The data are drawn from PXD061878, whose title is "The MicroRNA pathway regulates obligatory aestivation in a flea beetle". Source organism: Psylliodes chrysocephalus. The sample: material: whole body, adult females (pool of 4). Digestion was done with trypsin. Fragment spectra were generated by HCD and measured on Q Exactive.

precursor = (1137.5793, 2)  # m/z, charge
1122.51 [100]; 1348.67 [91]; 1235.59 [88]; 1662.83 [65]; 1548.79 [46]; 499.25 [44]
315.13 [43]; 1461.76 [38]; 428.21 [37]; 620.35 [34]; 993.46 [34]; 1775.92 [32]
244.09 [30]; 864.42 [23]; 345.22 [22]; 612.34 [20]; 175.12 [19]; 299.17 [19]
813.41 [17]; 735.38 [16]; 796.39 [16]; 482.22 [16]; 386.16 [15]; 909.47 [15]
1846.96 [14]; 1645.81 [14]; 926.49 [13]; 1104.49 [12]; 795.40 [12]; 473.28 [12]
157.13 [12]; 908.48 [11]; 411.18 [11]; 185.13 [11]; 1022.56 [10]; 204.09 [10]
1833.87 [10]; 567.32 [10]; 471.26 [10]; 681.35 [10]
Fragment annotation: 175.12 [y_1 +R]; 345.22 [y_3 +GL]; 473.28 [y_4 +Q]; 620.35 [y_5 +F]; 735.38 [y_6 +D]; 864.42 [y_7 +E]; 993.46 [y_8 +E]; 1122.51 [y_9 +E]; 1235.59 [y_10 +I]; 1348.67 [y_11 +L]; 1461.76 [y_12 +L]; 1548.79 [y_13 +S]; 1662.83 [y_14 +N]; 1775.92 [y_15 +L]; 1846.96 [y_16 +A]; 185.13 [b_2 +AI]; 299.17 [b_3 +N]; 428.21 [b_4 +E]; 499.25 [b_5 +A]; 612.34 [b_6 +L]; 813.41 [b_8 +NS]; 926.49 [b_9 +L]; 1104.49 [y_9-H2O]; 1645.81 [y_14-NH3]; 411.18 [b_4-NH3]; 482.22 [b_5-NH3]; 795.40 [b_8-H2O]; 796.39 [b_8-NH3]; 908.48 [b_9-H2O]; 909.47 [b_9-NH3]; 1022.56 [b_10-NH3]; 157.13 [a_2]; 471.26 [a_5]; 244.09 [int(NE)]; 315.13 [int(NEA)]
Match: AINEALNSLLIEEEDFQGLR - 0.99
Modified residues: none | Precursor error: -4.3 ppm | Intensity explained: 95% | Cleavages seen: 17 of 19 | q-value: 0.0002 | From protein: Clathrin heavy chain (PSYICH_LOCUS11920, A0A9P0GDL2) | Taxon: Psylliodes chrysocephalus | Precursor neutral mass: 2273.144 Da | Order taken from the database: A1-I2, G18-L19